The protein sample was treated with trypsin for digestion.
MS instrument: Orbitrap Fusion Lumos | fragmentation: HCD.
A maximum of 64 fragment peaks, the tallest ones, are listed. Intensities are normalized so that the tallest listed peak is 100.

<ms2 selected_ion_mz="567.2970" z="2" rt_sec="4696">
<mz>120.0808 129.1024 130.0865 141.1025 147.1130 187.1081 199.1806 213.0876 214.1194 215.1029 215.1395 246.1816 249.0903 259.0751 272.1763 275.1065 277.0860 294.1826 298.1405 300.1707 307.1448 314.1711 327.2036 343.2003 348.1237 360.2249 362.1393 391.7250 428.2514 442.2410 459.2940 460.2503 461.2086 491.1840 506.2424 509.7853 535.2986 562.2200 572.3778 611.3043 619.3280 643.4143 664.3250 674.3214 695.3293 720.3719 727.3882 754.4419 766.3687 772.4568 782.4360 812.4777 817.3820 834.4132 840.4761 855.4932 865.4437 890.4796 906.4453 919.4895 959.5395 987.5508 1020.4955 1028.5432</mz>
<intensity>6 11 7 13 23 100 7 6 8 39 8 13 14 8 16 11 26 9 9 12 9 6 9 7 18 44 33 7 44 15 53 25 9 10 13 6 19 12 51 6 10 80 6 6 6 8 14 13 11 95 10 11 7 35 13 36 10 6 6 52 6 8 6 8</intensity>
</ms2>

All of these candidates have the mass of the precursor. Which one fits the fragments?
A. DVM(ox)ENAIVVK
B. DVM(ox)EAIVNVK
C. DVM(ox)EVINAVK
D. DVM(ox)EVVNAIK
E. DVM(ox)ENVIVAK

Candidate B: DVM(ox)EAIVNVK. Looking at matched b and y ions, we get 10 for A, 14 for B, 11 for C, 9 for D and 10 for E.

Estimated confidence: near certain, 99%
Ion assignments: a2 187.1081, y7 772.4568, y6 643.4143, y4 459.2940, y8 919.4895, y5 572.3778, y3 360.2249, y8-CH4SO++ 428.2514, b2 215.1029, y8-CH4SO 855.4932, b3 362.1393, internal M(ox)E 277.0860, y8++ 460.2503, y1 147.1130, precursor-CH4SO++ 535.2986, internal M(ox)EA 348.1237, internal M(ox)E-CO 249.0903, y7-H2O 754.4419, y2 246.1816, b5 562.2200, y1-H2O 129.1024, b4 491.1840, b3-CH4SO 298.1405, internal M(ox)EAI 461.2086, internal IVN 327.2036, internal VN 214.1194, internal M(ox)E-H2O 259.0751, y1-NH3 130.0865, y3-NH3 343.2003, y9++ 509.7853, internal EAI 314.1711, b6-CH4SO 611.3043